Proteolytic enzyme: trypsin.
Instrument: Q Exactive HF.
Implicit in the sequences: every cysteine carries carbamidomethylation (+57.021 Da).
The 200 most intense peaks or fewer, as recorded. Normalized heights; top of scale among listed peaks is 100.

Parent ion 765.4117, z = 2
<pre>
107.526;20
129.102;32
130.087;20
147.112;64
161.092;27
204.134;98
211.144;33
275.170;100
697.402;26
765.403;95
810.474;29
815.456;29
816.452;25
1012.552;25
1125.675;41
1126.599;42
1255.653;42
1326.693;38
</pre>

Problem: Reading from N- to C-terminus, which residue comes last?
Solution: Lysine, written K.

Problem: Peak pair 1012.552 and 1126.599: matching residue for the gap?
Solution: Gap of 114.047 observed, consistent with residue mass 114.043 for asparagine (N).

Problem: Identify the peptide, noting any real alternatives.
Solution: RGQLIEIMANEAGK (confident)

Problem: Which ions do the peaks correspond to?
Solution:
129.102	y1-H2O
130.087	y1-NH3
147.112	y1
204.134	y2
275.170	y3
697.402	b6
765.403	prec++
810.474	b7
1012.552	b9
1126.599	b10
1255.653	b11
1326.693	b12

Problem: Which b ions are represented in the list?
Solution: b6, b7, b9, b10, b11 and b12.

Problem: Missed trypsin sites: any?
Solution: 1: after R1.